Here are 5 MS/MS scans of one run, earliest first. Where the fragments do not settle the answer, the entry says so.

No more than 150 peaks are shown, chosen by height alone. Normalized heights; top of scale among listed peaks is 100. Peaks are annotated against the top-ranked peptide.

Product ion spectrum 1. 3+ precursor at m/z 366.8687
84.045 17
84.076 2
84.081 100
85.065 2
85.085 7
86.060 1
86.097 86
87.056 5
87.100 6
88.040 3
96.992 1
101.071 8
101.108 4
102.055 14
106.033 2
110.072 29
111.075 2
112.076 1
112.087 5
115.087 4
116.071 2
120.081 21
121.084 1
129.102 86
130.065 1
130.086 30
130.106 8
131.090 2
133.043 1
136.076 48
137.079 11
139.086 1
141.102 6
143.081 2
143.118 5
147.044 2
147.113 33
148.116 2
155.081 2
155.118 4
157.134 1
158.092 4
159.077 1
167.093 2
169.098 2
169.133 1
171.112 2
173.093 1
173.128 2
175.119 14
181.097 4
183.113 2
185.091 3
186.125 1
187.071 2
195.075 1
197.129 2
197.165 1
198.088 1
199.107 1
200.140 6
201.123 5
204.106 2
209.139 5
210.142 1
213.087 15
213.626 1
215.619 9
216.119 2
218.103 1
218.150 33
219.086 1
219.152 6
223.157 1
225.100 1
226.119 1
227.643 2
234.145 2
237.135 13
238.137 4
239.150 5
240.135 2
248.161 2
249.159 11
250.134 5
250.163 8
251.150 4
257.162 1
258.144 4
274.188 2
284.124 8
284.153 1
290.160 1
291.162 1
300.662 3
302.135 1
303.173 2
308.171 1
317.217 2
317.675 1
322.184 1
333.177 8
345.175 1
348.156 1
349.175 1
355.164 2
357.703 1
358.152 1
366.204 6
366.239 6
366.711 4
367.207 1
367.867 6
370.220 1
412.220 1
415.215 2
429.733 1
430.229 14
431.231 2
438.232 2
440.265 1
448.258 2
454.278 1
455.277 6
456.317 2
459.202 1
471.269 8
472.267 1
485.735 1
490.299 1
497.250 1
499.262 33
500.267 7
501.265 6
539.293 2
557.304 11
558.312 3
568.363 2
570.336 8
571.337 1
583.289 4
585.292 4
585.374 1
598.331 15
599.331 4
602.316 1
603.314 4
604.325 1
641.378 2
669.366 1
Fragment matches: y1 +K = 147.113 | y2 +A = 218.150 | y3 +D = 333.177 | y3²⁺ = 167.093 | y4 +P = 430.229 | y4²⁺ = 215.619 | b3 +(+57.02)-VRG = 370.220 | b4 +E = 499.262 | b4²⁺ = 250.134 | b5 +V = 598.331 | b6 +A = 669.366 | y1-NH3 = 130.086 | y2-H2O = 200.140 | y2-NH3 = 201.123 | y4-H2O = 412.220 | a1 = 129.102 | a4 = 471.269 | a5 = 570.336 | int APD = 284.124 | immonium E-H2O = 84.045 | immonium K-NH3 = 84.081 | immonium D = 88.040 | immonium K = 101.108 | immonium E = 102.055 | immonium R-NH3 = 112.087 | immonium K-NH3+i = 85.085 | a1+i = 130.106 | y1-NH3+i = 131.090 | y1+i = 148.116 | y4²⁺+i = 216.119 | y2+i = 219.152 | y4+i = 431.231 | b4+i = 500.267 | a5+i = 571.337 | b5+i = 599.331
Match: (+57.02)-VRGEVAPDAK - 0.35 / VRGE(+57.02)VAPDAK - 0.20 / another sequence or form - 0.45
The site of the modification is ambiguous.

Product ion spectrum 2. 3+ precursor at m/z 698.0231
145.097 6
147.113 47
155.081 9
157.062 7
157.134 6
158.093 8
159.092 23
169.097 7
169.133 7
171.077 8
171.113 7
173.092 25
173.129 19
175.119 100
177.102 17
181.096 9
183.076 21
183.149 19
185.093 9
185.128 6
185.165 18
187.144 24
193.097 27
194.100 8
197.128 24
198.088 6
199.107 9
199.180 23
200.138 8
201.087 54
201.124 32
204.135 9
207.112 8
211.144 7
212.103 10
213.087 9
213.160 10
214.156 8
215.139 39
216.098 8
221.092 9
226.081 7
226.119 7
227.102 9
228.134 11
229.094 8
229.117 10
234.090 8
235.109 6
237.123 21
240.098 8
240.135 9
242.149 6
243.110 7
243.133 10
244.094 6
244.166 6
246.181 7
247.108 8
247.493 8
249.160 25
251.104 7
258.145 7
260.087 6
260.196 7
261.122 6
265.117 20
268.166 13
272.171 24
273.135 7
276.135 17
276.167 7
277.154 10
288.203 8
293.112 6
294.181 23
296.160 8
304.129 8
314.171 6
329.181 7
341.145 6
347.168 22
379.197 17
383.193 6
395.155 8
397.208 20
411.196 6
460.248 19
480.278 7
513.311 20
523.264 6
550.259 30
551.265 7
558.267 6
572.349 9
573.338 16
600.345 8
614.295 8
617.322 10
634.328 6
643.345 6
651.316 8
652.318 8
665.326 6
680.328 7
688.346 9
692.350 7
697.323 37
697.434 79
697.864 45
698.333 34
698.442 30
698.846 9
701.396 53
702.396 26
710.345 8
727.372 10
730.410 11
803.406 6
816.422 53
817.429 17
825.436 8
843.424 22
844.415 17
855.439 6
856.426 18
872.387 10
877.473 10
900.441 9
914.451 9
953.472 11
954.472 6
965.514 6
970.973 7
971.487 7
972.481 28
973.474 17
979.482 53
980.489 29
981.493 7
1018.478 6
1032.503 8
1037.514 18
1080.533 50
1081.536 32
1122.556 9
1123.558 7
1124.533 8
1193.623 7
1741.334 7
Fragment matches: y1 +K = 147.113 | y2 +V = 246.181 | y5 +NQE = 617.322 | y6 +I = 730.410 | y7 +F = 877.473 | y8 +C(+57.02) = 1037.514 | y9 +S = 1124.533 | b5 = 614.295 | b6 +L = 727.372 | b7 +Q = 855.439 | b2-NH3 = 226.119 | b4-NH3²⁺ = 235.109 | b6-NH3 = 710.345 | p-NH3³⁺ = 692.350
Match: (+57.02)-GKENQLQLSC(+57.02)FINQEVK - 0.40 / another sequence or form - 0.60

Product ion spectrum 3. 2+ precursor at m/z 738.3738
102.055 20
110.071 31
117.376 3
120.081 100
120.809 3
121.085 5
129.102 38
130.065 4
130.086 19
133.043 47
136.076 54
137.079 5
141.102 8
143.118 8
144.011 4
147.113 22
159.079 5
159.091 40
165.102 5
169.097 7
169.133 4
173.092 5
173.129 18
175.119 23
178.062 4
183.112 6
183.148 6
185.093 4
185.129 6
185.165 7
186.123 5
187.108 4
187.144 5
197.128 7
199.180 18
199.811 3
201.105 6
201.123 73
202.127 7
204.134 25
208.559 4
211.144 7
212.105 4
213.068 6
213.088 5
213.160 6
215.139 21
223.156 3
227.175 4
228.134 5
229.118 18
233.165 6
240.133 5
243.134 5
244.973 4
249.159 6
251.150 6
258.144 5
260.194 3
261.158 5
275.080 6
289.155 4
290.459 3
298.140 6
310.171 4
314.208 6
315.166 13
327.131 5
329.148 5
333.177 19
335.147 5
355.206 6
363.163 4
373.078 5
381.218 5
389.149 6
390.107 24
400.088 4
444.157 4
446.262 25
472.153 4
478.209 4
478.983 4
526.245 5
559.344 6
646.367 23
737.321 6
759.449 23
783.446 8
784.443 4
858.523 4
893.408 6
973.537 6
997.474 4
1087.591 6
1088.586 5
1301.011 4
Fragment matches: y1 +K = 147.113 | y2 +E(+57.02) = 333.177 | y3 +L = 446.262 | y4 +L = 559.344 | y5 +S = 646.367 | y6 +L = 759.449 | y7 +V = 858.523 | y8 +D = 973.537 | y9 +N = 1087.591 | b2 +DI = 229.118 | b3 +C(+57.02) = 389.149 | y1-H2O = 129.102 | y1-NH3 = 130.086 | y2-H2O = 315.166 | a2 = 201.123 | int LSL = 314.208 | int C(+57.02)ND = 390.107 | immonium C(cam) = 133.043 | a2+i = 202.127 | y9+i = 1088.586
Match: DIC(+57.02)NDVLSLLE(+57.02)K - 0.55 / DIC(+57.02)NDVLSLLEK(+57.02) - 0.20 / another sequence or form - 0.25
The site of the modification is ambiguous.

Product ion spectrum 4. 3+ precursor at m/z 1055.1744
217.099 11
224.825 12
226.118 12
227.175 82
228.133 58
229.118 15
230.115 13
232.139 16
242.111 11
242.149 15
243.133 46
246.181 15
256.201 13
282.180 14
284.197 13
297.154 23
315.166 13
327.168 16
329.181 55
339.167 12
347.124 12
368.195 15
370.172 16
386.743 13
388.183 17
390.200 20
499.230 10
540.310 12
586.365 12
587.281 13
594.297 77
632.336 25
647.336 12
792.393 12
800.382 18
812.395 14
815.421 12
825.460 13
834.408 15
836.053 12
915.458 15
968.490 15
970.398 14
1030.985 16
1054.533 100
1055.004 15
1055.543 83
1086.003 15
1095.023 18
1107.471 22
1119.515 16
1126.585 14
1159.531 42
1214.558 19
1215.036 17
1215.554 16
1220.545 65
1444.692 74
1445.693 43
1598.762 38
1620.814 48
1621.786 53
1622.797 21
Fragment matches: y6 = 594.297 | y9 +C(+57.02)TD = 970.398 | y10 +H = 1107.471 | y11 +L = 1220.545 | y15 = 1598.762 | y19²⁺ = 1030.985 | y20²⁺ +Q = 1095.023 | y21²⁺ +E = 1159.531 | b3 +TNL = 329.181 | y20-H2O²⁺ = 1086.003 | y22-H2O²⁺ = 1214.558 | y22-NH3²⁺ = 1215.036 | b5-H2O = 587.281 | int LEF = 390.200
Match: TNLEFLQEQFN(+0.98)SIAAHVLHC(+57.02)TDSGFGAR - 0.75 / another sequence or form - 0.25

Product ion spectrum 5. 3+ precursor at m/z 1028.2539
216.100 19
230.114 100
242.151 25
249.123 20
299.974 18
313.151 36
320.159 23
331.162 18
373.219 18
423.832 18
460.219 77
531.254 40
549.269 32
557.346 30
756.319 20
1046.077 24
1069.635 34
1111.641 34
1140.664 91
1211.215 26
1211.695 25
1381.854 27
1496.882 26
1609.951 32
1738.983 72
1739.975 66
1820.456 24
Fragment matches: y3 +PTR = 373.219 | y5 +LA = 557.346 | y10 = 1069.635 | y11 +A = 1140.664 | y13 +LK = 1381.854 | y14 +D = 1496.882 | y15 +L = 1609.951 | y16 +E = 1738.983 | y22²⁺ = 1211.215 | b2 +(+57.02)-TA = 230.114 | b3 +T = 331.162 | b5 +FA = 549.269 | y19-NH3²⁺ = 1046.077 | b3-H2O = 313.151 | b4-H2O = 460.219 | b5-H2O = 531.254 | int LQ = 242.151 | int TF = 249.123 | int ATF = 320.159 | y16+i = 1739.975
Match: (+57.02)-TATFAISILQQIELDLKATQALVLAPTR - 0.35 / another sequence or form - 0.65

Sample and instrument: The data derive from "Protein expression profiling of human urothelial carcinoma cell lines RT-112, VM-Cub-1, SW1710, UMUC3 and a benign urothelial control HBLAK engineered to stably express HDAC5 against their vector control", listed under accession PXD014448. Sample: Homo sapiens. Experimental condition: strain: UM-UC-3; material: cultured cells; genotype: empty vector control; health: urothelial carcinoma; medium: DMEM GlutaMAX with 10% fetal calf serum. Enzyme used for proteolysis: trypsin. Instrument: Q Exactive, HCD.